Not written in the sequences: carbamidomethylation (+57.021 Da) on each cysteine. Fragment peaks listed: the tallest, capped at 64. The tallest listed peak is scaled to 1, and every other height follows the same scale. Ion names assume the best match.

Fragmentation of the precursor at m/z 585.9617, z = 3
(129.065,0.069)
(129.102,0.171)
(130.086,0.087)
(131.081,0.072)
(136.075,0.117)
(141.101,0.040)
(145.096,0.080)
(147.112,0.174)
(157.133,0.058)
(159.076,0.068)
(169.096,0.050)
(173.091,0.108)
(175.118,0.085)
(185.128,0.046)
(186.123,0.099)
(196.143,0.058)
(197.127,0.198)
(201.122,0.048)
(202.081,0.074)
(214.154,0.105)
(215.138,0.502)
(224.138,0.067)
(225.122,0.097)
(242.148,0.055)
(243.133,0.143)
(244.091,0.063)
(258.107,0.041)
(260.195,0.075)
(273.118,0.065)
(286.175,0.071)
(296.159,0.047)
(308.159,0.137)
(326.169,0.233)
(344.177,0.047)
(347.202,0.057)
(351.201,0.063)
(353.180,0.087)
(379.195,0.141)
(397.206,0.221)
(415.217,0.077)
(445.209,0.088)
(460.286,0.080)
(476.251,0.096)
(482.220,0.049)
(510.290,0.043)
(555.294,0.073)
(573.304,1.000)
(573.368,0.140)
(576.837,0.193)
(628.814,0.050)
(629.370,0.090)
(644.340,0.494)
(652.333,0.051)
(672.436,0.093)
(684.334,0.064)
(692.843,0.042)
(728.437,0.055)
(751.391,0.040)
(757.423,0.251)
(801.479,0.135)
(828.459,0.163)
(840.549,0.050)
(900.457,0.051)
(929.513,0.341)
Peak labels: 129.102 y1-H2O, 130.086 y1-NH3, 131.081 a2, 147.112 y1, 159.076 b2, 260.195 y2, 273.118 b3, 628.814 y11^2, 684.334 y12-NH3^2, 692.843 y12^2, 900.457 y8
Best hit: ASNVQDIQGHM(+15.99)EAVIK
ID confidence: good
Mods: oxidation on M11
Theoretical neutral mass: 1754.8621 Da
Intensity explained: 12%
Cleavages seen: 7 of 15
From protein: Neoverrucotoxin subunit beta-like (LOC115571480, A0A671Y352)
Taxon: Sparus aurata
Measured neutral mass: 1754.863 Da
Stretches of unproven order: A1-S2, D6-Q8, G9-V14
Looks chimeric with: EITALAPPTMK [z=2] - 243.133 b2, 344.177 b3, 415.217 b4, 476.251 y4, 573.304 y5, 644.340 y6, 757.423 y7, 828.459 y8, 929.513 y9

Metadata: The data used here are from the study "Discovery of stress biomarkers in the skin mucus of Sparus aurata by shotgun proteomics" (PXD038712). The origin of the sample is Sparus aurata. Sample conditions: material: skin mucus; treatment: hypoxia. The sample was digested using trypsin. Tandem mass spectra were obtained on Q Exactive.